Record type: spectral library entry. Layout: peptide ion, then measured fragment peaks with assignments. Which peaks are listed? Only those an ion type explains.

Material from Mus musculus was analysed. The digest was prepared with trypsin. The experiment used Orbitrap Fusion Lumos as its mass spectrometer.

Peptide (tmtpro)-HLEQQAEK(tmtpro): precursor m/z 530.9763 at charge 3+
101.071	207	imm Q
102.056	106	imm E
110.072	81	imm H
201.088	24	internal AE
221.641	206	b1 2+
240.100	119	internal EQ-H2O
243.136	27	internal LE
257.127	25	internal QQ
258.110	35	internal EQ
278.184	144	b2 2+
281.682	30	y2-H2O 2+
305.216	149	tag ion
342.705	216	b3 2+
381.230	28	y4-H2O 2+
397.730	41	b4-H2O 2+
406.735	217	b4 2+
414.281	227	a1
442.275	999	b1
451.322	292	y1
461.759	19	b5-H2O 2+
462.251	28	b5-NH3 2+
470.768	33	b5 2+
527.365	45	a2
555.359	246	b2
562.354	65	y2-H2O
580.365	252	y2
651.403	271	y3
656.409	35	a3
684.404	308	b3
761.447	22	y4-H2O
762.440	57	y4-NH3
779.464	63	y4
784.462	18	a4
812.466	65	b4
889.510	18	y5-H2O
890.487	21	y5-NH3
Estimated confidence: 0.99

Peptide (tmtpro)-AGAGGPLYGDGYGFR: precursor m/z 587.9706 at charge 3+
112.088	16	imm R-NH3
120.081	26	imm F
136.076	428	imm Y
155.082	18	internal GP
158.092	35	y1-NH3
175.119	71	y1
177.103	26	internal GF-CO
183.150	94	internal PL-CO
193.098	17	internal YG-CO
205.098	15	internal GF
211.146	20	internal PL
221.093	22	internal YG
278.115	15	internal GYG
305.162	30	y2-NH3
305.216	14	tag ion
322.189	11	y2
336.120	11	internal YGD
348.256	16	a1
362.183	39	y3-NH3
376.253	56	b1
379.211	39	y3
393.141	16	internal YGDG
433.275	116	b2
476.315	19	a3
504.311	75	b3
525.247	12	y4-NH3
542.275	19	y4
561.334	115	b4
564.265	11	y10-NH3 2+
582.269	19	y5-NH3
590.359	46	a5
599.296	304	y5
618.355	999	b5
714.323	63	y6
753.333	16	y7-H2O
754.317	26	y7-NH3
771.346	309	y7
800.498	79	a7
828.493	95	b7
917.379	12	y8-NH3
934.409	225	y8
1047.491	52	y9
Estimated confidence: 0.99

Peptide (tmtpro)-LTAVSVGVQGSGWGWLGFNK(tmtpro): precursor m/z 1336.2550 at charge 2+
159.093	82	imm W
244.107	31	internal GW
305.216	427	tag ion
343.196	25	internal VSVG
357.196	20	internal GWL
388.163	24	internal GSGW
390.305	285	a1
418.300	725	b1
451.321	346	y1
491.356	52	a2
501.341	40	b2-H2O
519.347	559	b2
547.356	27	y2-H2O
562.389	145	a3
565.365	392	y2
572.376	130	b3-H2O
590.385	999	b3
661.460	198	a4
689.454	910	b4
712.436	241	y3
748.493	59	a5
752.434	44	y4-NH3
758.476	333	b5-H2O
769.455	840	y4
776.486	651	b5
857.545	374	b6-H2O
875.556	186	b6
882.540	434	y5
932.576	505	b7
1003.655	59	a8
1031.645	231	b8
1068.620	127	y6
1125.646	287	y7
1303.768	31	b11
1311.721	56	y8
1368.752	45	y9
1455.774	28	y10
1512.793	66	y11
Estimated confidence: 0.99

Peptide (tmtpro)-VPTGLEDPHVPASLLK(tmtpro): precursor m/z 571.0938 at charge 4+
102.056	46	imm E
110.072	237	imm H
207.125	152	internal PH-CO
235.120	292	internal PH
237.136	113	internal HV
305.216	99	tag ion
334.188	88	internal PHV
376.289	104	a1
404.284	523	b1
451.323	999	y1
564.409	313	y2
613.290	76	internal PTGLED
625.840	343	b9 2+
659.408	113	b4
675.381	148	b10 2+
932.615	54	y6
1016.561	377	b7
1113.617	55	b8
Estimated confidence: 0.99

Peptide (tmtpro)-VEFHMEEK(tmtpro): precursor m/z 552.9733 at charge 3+
102.056	36	imm E
104.053	39	imm M
110.072	999	imm H
120.081	484	imm F
257.141	24	internal FH-CO
261.091	14	internal ME
269.109	23	internal HM
285.137	32	internal FH
305.216	95	tag ion
376.290	31	a1
404.286	98	b1
409.233	69	b4 2+
414.177	14	internal EFH
451.322	221	y1
489.258	23	y5 2+
505.330	32	a2
533.328	341	b2
539.274	19	b6 2+
562.357	83	y2-H2O
580.365	126	y2
652.402	141	a3
680.397	408	b3
691.398	42	y3-H2O
709.410	99	y3
789.458	28	a4
817.462	37	b4
840.450	103	y4
977.510	21	y5
Estimated confidence: 0.99

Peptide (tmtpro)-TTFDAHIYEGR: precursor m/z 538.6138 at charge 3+
102.056	37	imm E
110.072	999	imm H
112.087	25	imm R-NH3
120.081	219	imm F
136.076	117	imm Y
158.094	78	y1-NH3
175.121	103	y1
181.110	40	internal AH-CO
209.105	100	internal AH
215.116	43	y2-NH3
223.156	98	internal HI-CO
232.142	187	y2
235.108	29	internal FD-CO
251.152	41	internal HI
263.103	19	internal FD
265.119	32	internal YE-CO
293.117	29	internal YE
305.217	50	tag ion
322.188	34	internal AHI
324.135	31	internal DAH
344.159	24	y3-NH3
361.184	48	y3
387.700	34	y6 2+
406.267	75	b1
489.303	33	b2-H2O
507.222	35	y4-NH3
507.313	123	b2
524.250	297	y4
637.335	309	y5
654.383	44	b3
769.409	316	b4
774.397	72	y6
840.446	177	b5
845.428	50	y7
960.460	43	y8
Estimated confidence: 0.99